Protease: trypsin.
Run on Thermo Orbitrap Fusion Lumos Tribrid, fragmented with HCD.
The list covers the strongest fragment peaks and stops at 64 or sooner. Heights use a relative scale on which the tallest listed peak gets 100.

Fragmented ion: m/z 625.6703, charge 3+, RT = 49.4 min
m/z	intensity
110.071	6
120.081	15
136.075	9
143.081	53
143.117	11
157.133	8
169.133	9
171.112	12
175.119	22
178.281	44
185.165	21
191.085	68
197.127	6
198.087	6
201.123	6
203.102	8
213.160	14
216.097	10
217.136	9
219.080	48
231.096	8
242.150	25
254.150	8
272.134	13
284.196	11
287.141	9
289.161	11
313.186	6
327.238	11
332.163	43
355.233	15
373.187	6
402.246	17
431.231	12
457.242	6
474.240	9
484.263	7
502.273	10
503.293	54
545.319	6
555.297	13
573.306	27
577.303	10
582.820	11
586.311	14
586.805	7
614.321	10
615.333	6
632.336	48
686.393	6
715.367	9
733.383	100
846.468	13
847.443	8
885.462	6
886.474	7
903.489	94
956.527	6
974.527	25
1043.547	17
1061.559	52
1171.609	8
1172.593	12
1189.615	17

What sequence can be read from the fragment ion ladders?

Charge 3+ and m/z 625.6703 put the neutral mass of the precursor at 1873.989 Da.

y-ion ladder, read starting at the C-terminus, from H2O plus a proton (19.018):
y1 175.119: +156.101 = R
y2 289.161: +114.042 = N
y3 402.246: +113.085 = L/I
y4 503.293: +101.047 = T
y5 632.336: +129.043 = E
y6 733.383: +101.047 = T
y7 846.468: +113.085 = L/I
y8 903.489: +57.021 = G
y9 974.527: +71.038 = A
y10 1061.559: +87.032 = S
y11 1189.615: +128.056 = Q
The gap from the last y ion to the whole peptide (MH+) is 685.38, which corresponds to residues left unassigned

b series, N-terminal end first, starting from the mass of a proton (1.007):
b2 219.080: +218.073 = a gap (could be A + M(+15.99), or M + S, in either order)
b3 332.163: +113.083 = L/I
b4 431.231: +99.068 = V
b5 502.273: +71.042 = A
b6 573.306: +71.033 = A
b7 686.393: +113.087 = L/I

That gives <218.073>LVAALQSAGLTETLNR; these steps do not settle the rest. Read L as L or I.

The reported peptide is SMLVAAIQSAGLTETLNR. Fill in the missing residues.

218.073 = SM (calculated 218.073)
Total: 1873.993 Da calculated, 1873.989 Da from the precursor.

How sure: 99%
Assignments: 143.08 is AA internal, 143.12 is VA-CO internal, 171.11 is VA internal, 175.12 is y1, 185.17 is LV-CO internal, 191.09 is a2, 198.09 is QS-H2O internal, 203.10 is TE-CO internal, 213.16 is LV internal, 216.10 is QS internal, 219.08 is b2, 231.10 is TE internal, 242.15 is IQ internal, 272.13 is y2-NH3, 284.20 is LVA internal, 289.16 is y2, 313.19 is AIQ internal, 332.16 is b3, 355.23 is LVAA internal, 402.25 is y3, 431.23 is b4, 484.26 is b5-H2O, 502.27 is b5, 503.29 is y4, 555.30 is b6-H2O, 573.31 is b6, 586.31 is y11-H2O++, 614.32 is y5-H2O, 632.34 is y5, 686.39 is b7, 715.37 is y6-H2O, 733.38 is y6, 846.47 is y7, 903.49 is y8, 974.53 is y9, 1043.55 is y10-H2O, 1061.56 is y10, 1171.61 is y11-H2O, 1172.59 is y11-NH3, 1189.62 is y11